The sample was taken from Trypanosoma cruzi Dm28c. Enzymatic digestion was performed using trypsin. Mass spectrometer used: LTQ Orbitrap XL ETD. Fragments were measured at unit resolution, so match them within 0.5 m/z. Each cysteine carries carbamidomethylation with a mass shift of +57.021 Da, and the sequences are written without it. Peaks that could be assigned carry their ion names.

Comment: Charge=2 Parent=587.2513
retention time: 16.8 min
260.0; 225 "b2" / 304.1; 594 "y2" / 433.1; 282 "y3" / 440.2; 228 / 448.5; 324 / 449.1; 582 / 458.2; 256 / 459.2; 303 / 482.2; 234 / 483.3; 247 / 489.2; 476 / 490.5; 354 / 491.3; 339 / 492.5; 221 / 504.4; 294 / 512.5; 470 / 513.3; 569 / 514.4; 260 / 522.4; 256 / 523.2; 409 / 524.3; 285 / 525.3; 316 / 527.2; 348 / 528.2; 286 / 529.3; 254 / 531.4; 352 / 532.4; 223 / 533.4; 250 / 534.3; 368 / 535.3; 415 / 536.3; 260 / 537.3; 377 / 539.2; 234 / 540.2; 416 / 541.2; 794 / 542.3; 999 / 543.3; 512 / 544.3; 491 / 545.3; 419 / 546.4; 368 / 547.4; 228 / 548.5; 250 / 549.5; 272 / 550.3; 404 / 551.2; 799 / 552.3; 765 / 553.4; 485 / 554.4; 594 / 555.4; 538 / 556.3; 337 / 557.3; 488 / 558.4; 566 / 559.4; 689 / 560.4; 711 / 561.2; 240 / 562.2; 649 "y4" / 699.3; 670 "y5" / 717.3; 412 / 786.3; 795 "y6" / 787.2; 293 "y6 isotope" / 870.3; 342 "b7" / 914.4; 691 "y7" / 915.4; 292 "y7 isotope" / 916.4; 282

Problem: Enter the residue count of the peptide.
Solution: Peptide length = 9 residues.

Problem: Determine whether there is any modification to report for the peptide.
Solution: No reportable modification.

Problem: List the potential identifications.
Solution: {"MQQSHEEER": "confident"}

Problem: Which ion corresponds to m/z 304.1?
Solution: Peak m/z 304.1 -> y2: the last 2 residues (ER), charge 1+.